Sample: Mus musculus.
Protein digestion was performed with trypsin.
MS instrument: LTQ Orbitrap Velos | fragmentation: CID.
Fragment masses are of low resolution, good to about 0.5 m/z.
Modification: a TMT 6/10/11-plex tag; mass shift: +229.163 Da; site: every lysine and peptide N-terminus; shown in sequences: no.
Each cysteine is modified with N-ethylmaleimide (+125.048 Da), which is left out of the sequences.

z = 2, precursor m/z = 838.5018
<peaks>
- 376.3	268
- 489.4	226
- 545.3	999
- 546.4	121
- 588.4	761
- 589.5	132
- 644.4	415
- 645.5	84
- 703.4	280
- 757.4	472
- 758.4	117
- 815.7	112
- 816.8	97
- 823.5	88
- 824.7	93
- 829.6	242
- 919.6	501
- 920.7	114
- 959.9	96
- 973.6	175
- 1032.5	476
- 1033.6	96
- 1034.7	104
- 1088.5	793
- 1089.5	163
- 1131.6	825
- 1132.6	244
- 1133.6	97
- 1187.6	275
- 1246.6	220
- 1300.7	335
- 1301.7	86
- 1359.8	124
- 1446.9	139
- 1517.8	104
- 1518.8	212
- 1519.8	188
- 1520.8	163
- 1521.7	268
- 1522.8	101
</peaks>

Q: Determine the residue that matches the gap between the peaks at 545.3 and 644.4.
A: They sit 99.1 apart, and that matches valine (V) (residue mass 99.1).

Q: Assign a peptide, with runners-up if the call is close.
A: SLDVLSEDVLK (99%)

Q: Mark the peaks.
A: y1 376.3, y2 489.4, y3 588.4, y4 703.4, y6 919.6, y7 1032.5, y8 1131.6, y9 1246.6, y10 1359.8, b3 545.3, b4 644.4, b5 757.4, b7 973.6, b8 1088.5, b9 1187.6, b10 1300.7, precursor-18^2 829.6, b3 M+1 546.4, y3 M+1 589.5, b4 M+1 645.5, b5 M+1 758.4, y6 M+1 920.7, y7 M+1 1033.6, b8 M+1 1089.5, y8 M+1 1132.6, b10 M+1 1301.7